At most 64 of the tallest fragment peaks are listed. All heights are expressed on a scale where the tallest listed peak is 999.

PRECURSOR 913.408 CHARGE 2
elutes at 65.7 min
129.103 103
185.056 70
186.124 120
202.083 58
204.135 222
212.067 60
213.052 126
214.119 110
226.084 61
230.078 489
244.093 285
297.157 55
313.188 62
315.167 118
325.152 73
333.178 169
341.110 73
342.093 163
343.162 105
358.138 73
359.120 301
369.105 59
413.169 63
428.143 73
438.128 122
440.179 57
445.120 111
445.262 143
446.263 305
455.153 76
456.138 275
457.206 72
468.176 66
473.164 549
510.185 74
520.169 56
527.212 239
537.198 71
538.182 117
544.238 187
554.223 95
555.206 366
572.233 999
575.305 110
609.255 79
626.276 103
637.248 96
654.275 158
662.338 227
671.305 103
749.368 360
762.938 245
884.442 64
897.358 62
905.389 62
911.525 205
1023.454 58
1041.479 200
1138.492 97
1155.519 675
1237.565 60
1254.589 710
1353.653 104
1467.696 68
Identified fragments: 204.135: y1+, 333.178: y2+, 446.263: y3+, 575.305: y4+, 662.338: y5+, 749.368: y6+, 1041.479: y8+, 1155.519: y9+, 1254.589: y10+, 1353.653: y11+, 1467.696: y12+, 230.078: b2+, 359.120: b3+, 473.164: b4+, 572.233: b5+, 671.305: b6+, 186.124: y1-H2O+, 315.167: y2-H2O+, 1138.492: y9-NH3+, 1237.565: y10-NH3+, 212.067: b2-H2O+, 213.052: b2-NH3+, 341.110: b3-H2O+, 342.093: b3-NH3+, 455.153: b4-H2O+, 456.138: b4-NH3+, 554.223: b5-H2O+, 555.206: b5-NH3+, 654.275: b6-NH3+, 897.358: b8-NH3+, 202.083: a2+, 544.238: a5+, 214.119: internal-NV, 226.084: internal-NE-H2O, 244.093: internal-NE, 313.188: internal-NVV, 325.152: internal-ENV-H2O, 343.162: internal-ENV, 358.138: internal-NEN, 457.206: internal-NENV
Possible peptides:
  DNENVVNEYSSELEK[+57.0215]	60%
  DNENVVNEYSSELE[+57.0215]K	15%
Too few site-determining ions to place the modification firmly.
Precursor neutral mass: 1824.801 Da

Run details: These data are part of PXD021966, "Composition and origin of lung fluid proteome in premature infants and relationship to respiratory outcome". The specimen is from Homo sapiens. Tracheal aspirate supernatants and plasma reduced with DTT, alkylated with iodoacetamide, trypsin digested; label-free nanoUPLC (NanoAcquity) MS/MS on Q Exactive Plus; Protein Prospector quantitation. Recorded for this sample: material: blood plasma; clinical group: intubated premature infant with lung injury. For digestion, trypsin was used. Frag. method: HCD.